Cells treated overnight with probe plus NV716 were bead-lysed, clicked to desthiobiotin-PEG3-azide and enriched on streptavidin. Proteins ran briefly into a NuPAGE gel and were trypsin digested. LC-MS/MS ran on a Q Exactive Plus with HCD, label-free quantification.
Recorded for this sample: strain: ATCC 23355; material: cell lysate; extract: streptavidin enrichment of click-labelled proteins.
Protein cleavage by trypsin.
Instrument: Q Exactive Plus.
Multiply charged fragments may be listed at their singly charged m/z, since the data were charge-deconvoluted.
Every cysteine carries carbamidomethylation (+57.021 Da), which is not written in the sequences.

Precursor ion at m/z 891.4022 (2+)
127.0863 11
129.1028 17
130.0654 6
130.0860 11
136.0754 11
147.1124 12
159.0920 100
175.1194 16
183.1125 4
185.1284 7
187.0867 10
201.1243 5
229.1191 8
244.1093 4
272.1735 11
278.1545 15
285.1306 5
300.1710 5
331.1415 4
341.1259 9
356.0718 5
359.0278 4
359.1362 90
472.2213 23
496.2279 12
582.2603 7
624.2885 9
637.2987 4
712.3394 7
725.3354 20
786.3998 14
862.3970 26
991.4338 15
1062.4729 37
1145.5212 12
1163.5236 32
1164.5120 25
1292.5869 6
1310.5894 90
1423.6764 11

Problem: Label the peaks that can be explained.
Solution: y1-H2O = 129.10 | y1-NH3 = 130.09 | y1 = 147.11 | immonium W = 159.09 | internal GW = 244.11 | internal WL-CO = 272.17 | y2 = 278.15 | internal WL = 300.17 | a3 = 331.14 | b3-H2O = 341.13 | b3 = 359.14 | b4 = 472.22 | y4 = 496.23 | y10^2 = 582.26 | y5 = 624.29 | y12^2 = 712.34 | y6 = 725.34 | y7 = 862.40 | y8 = 991.43 | y9 = 1062.47 | y10-H2O = 1145.52 | y10 = 1163.52 | y10+i = 1164.51 | y11-H2O = 1292.59 | y11 = 1310.59 | y12 = 1423.68

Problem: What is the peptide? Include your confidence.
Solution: DGWLFTAEHTQSMMK
Assignment confidence: confident

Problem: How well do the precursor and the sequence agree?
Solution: Calculated m/z: 891.4029; error: -0.8 ppm.